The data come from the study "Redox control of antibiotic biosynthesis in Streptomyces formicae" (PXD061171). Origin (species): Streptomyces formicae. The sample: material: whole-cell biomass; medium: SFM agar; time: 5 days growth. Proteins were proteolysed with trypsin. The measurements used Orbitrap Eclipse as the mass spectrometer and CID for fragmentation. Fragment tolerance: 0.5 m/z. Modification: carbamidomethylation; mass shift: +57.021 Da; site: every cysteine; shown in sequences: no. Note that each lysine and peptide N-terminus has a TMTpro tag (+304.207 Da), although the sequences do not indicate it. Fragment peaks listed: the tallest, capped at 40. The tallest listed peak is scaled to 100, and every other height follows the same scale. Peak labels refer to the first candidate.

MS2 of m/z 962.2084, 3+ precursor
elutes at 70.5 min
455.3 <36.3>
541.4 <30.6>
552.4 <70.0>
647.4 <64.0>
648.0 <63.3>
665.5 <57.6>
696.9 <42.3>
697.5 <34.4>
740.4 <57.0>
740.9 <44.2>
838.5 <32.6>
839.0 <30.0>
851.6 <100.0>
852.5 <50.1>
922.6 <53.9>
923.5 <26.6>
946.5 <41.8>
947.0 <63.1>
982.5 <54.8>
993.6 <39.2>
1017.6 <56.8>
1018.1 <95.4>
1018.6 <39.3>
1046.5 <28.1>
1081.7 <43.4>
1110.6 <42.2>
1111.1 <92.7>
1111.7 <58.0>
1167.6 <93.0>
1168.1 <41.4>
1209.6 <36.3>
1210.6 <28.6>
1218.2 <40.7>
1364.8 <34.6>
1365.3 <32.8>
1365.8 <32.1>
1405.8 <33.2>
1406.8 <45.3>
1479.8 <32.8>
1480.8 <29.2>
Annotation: 552.4 y2, 665.5 y3, 851.6 y5, 922.6 y6, 993.6 y7, 1209.6 y9, 1405.8 y11, 455.3 b3++, 1081.7 b5, 541.4 b5++, 647.4 b7++, 696.9 b8++, 1479.8 b9, 740.4 b9++, 838.5 b11++, 946.5 b13++, 1017.6 b15++, 1111.1 b17++, 852.5 y5 isotope, 923.5 y6 isotope, 1210.6 y9 isotope, 1480.8 b9 isotope
Possible identities:
1) KGDATPDVSPVTDAAGELTK [firm]
Formula: C107[13C]21H213N25[15N]6O42
Bond coverage: 11 of 19
Source protein: Putative secreted protein (KY5_3040c, A0A291Q919)
Taxon: Streptomyces formicae
Stretches of unproven order: K1-D3, A4-T5, P6-D7, P10-V11, T12-D13, G16-E17, T19-K20